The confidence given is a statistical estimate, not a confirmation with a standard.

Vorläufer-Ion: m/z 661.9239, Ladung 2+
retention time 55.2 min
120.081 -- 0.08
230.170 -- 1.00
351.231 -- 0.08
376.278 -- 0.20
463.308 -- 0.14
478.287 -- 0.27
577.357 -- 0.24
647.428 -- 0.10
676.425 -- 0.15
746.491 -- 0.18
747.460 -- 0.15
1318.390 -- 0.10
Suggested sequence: [TMT6plex]-FTVVALSK[TMT6plex] - near certain
Modifications: a TMT 6/10/11-plex tag on the N-terminus and a TMT 6/10/11-plex tag on K8 | Formula: C57[13C]8H109N11[15N]2O15 | Calculated monoisotopic mass: 1321.8375 Da | Intensity explained: 93% | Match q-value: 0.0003 | Protein's organism: Danio rerio | Neutral mass: 1321.833 Da | Residues whose order the peaks leave open: F1-T2
Peak labels: y1 = 376.278, y2 = 463.308, y4 = 647.428, y5 = 746.491, b2 = 478.287, b3 = 577.357, b4 = 676.425, b5 = 747.460, imm F = 120.081, cleaved tag = 230.170

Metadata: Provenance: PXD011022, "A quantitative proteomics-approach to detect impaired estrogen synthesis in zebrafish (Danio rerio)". Organism(s): Danio rerio. Sample details: material: testis; time: 21 days exposure. Proteolysis: trypsin. Run on Q Exactive.